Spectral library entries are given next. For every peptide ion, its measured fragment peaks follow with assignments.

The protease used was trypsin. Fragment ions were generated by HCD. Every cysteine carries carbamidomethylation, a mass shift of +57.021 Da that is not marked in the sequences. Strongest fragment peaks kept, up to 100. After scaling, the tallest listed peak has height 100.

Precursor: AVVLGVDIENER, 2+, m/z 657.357
143.12 22 (a2)
147.11 6
157.10 2 (internal-GV)
159.08 2
161.09 2
171.08 3
171.10 3
171.11 49 (b2)
173.09 2
175.09 2
175.12 16 (y1)
183.11 2
183.15 2
185.16 14 (internal-VL-CO)
187.11 2
189.09 2
191.12 25
198.09 2
200.14 2
201.12 6 (internal-DI-CO)
202.08 2
204.13 2
205.06 3
211.14 2
213.16 6 (internal-VL)
215.14 2
216.10 8
219.11 20
221.13 2
225.16 9
228.13 5
229.12 3 (internal-DI)
230.08 5
233.16 2
242.11 2
242.15 2
258.14 2
261.16 3
270.11 2
270.15 2
270.18 46 (b3)
272.12 2 (internal-GVD)
286.10 6
313.22 2
319.20 5
320.16 3
327.20 2
334.11 3
338.18 3
341.22 5
343.16 2
355.27 2 (a4)
383.26 1 (b4)
385.21 2 (internal-LGVD)
401.17 2 (y3-NH3)
418.20 9 (y3)
440.29 2 (b5)
451.27 13
475.29 2
486.20 2
504.21 2
527.36 3
547.25 11 (y4)
549.27 2
566.30 5
566.78 2
575.28 2
601.24 2
621.31 2
627.30 5
660.33 32 (y5)
663.31 2
680.34 23
766.41 2
775.36 35 (y6)
784.36 3
793.42 23
824.46 12
827.41 7
874.42 14 (y7)
891.45 2
895.51 3
908.45 21
914.44 8
922.50 2
931.17 2
931.45 100 (y8)
981.48 2
995.48 33
1027.53 3
1028.53 5
1044.53 41 (y9)
1078.51 2
1079.53 3
1096.52 38
1143.60 18 (y10)
1149.56 3
1167.55 13
1168.57 6
1242.63 8
P(correct): 99%

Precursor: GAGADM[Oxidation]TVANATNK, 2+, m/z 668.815
141.07 3
147.11 5 (y1)
149.04 4
155.08 4
163.20 3
167.05 17
170.55 2
186.09 22 (b3)
192.40 3
211.39 3
225.04 17
226.12 4
229.13 15 (a4)
234.14 4
239.09 9
244.09 6 (internal-GAD)
246.77 3
257.12 5 (b4)
259.00 3
262.56 3
285.01 8
286.01 6
299.06 7
304.13 7
322.14 8
342.02 6
353.21 7
354.14 3 (b5-H2O)
355.07 19
357.07 6
359.03 100
361.02 61
362.20 13 (y3)
386.18 4
400.27 22
429.09 7
431.09 6
433.24 15 (y4)
455.19 4 (b6-CH4SO)
511.29 4
512.24 5
532.25 6
540.26 32
547.29 7 (y5)
608.31 7
618.32 36 (y6)
650.34 25
651.33 6
717.39 20 (y7)
801.43 4
818.44 23 (y8)
1016.49 9 (y10-CH4SO)
1080.50 18 (y10)
1098.46 5
1340.35 5
P(correct): 90%